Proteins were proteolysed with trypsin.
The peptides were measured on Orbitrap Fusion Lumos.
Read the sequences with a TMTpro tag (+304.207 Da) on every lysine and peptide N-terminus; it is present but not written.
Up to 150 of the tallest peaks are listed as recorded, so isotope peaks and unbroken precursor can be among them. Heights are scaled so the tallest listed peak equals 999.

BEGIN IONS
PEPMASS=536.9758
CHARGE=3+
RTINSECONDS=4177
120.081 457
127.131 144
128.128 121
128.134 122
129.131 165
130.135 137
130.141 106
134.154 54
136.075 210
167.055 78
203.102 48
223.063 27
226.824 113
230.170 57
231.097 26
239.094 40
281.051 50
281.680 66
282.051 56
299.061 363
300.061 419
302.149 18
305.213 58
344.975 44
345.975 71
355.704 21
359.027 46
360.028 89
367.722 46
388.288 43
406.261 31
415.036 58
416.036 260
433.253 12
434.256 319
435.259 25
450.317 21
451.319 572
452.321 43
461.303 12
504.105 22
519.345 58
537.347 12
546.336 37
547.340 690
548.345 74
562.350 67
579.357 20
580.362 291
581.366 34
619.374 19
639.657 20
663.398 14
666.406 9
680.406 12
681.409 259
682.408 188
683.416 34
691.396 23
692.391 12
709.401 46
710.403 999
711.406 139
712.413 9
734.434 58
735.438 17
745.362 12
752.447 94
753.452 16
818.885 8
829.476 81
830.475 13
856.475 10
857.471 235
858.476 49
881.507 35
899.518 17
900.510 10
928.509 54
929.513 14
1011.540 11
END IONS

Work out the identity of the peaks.
| m/z | ion |
|---|---|
| 451.319 | y1 |
| 580.362 | y2 |
| 681.409 | y3 |
| 752.447 | y4 |
| 899.518 | y5 |
| 434.256 | b1 |
| 547.340 | b2 |
| 710.403 | b3 |
| 857.471 | b4 |
| 928.509 | b5 |
| 562.350 | y2-H2O |
| 281.680 | y2-H2O++ |
| 663.398 | y3-H2O |
| 734.434 | y4-H2O |
| 367.722 | y4-H2O++ |
| 881.507 | y5-H2O |
| 1011.540 | b6-H2O |
| 406.261 | a1 |
| 519.345 | a2 |
| 829.476 | a4 |
| 900.510 | a5 |
| 203.102 | internal TE-CO |
| 231.097 | internal TE |
| 120.081 | imm(F) |
| 136.075 | imm(Y) |
| 305.213 | whole tag |
| 127.131 | reporter |
| 128.128 | reporter |
| 128.134 | reporter |
| 129.131 | reporter |
| 130.135 | reporter |
| 130.141 | reporter |
| 134.154 | reporter |
| 435.259 | b1 13C |
| 452.321 | y1 13C |
| 548.345 | b2 13C |
| 581.366 | y2 13C |
| 682.408 | y3 13C |
| 683.416 | y3 13C2 |
| 711.406 | b3 13C |
| 712.413 | b3 13C2 |
| 735.438 | y4-H2O 13C |
| 753.452 | y4 13C |
| 830.475 | a4 13C |
| 858.476 | b4 13C |
| 929.513 | b5 13C |

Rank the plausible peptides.
ELYFATEK, probability 99%